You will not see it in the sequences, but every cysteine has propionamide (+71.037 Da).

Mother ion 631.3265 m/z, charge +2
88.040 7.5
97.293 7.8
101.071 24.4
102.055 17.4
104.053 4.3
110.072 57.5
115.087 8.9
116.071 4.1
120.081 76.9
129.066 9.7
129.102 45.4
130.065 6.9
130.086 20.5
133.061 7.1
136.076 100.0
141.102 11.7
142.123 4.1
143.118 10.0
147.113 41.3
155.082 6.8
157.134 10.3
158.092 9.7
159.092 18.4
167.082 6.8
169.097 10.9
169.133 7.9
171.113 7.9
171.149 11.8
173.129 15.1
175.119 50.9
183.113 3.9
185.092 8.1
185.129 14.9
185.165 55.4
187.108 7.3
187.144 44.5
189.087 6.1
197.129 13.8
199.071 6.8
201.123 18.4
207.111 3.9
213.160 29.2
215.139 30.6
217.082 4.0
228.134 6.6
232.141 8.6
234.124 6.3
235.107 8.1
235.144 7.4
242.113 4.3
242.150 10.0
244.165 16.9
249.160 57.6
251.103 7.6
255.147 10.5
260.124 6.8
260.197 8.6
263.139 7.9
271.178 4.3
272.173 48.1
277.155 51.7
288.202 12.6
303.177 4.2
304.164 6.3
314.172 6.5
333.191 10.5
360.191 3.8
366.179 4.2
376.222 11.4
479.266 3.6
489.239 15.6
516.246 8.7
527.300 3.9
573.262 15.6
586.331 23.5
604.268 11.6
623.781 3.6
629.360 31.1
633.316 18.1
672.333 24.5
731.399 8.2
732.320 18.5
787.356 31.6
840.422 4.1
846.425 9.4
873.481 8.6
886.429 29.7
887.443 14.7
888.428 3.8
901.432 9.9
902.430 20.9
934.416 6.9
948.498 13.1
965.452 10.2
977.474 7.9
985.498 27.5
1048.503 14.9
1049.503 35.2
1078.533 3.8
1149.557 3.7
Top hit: IYVVDVGS(fo)EPR
Match probability: 90%
Modified residues: formylation on S8
Formula: C56H88N14O19
Monoisotopic mass: 1260.6350 Da
Precursor error: +2.7 ppm
Intensity explained: 31%
Bonds covered: 8 of 10
Protein: Methanethiol oxidase (SELENBP1, Q13228)
Protein's organism: Homo sapiens
Neutral mass: 1260.638 Da
Matched peaks: y1 = 175.119 | y2 = 272.173 | y4 = 516.246 | y5 = 573.262 | y6 = 672.333 | y7 = 787.356 | y8 = 886.429 | y9 = 985.498 | b2 = 277.155 | b3 = 376.222 | y1-NH3 = 158.092 | y2-NH3 = 255.147 | a2 = 249.160 | internal-VVD = 314.172 | imm D = 88.040 | imm E = 102.055 | imm Y = 136.076

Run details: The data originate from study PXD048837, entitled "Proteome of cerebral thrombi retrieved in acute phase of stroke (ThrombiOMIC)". This sample is of Homo sapiens origin. Protease used: trypsin. The instrument in this experiment was Q Exactive; ions were fragmented by HCD.